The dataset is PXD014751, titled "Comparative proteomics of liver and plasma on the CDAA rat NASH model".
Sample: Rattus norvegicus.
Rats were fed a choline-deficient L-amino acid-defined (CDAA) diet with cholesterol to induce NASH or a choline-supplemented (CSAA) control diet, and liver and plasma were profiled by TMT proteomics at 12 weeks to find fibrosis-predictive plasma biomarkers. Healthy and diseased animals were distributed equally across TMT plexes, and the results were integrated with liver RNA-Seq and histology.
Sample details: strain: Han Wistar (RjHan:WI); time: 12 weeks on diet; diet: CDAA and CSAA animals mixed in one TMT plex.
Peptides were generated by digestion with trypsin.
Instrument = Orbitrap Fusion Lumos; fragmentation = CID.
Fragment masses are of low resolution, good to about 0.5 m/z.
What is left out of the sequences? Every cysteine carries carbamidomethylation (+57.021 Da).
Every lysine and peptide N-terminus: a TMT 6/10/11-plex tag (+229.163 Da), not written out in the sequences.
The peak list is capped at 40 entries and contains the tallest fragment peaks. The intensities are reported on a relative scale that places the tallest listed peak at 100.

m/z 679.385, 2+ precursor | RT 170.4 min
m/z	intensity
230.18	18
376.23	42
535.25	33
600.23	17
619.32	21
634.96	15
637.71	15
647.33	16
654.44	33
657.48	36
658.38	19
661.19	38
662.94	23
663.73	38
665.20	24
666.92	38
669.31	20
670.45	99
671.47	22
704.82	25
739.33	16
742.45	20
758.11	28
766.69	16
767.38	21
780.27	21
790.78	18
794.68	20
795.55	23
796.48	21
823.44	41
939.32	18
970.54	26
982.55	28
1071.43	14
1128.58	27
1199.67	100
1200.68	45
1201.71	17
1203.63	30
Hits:
- GTFFGGWK (99%)
Modified residues: only the fixed ones
Backbone bonds with an ion: 5 of 7
Order not fixed by the main ion series: F4-G5, G6-W7
Interpreted peaks: p-18(2+) 670.45, y1 376.23, y5 823.44, b3 535.25, b7 982.55, y6 970.54, y3 619.32, b5 739.33, y7 1071.43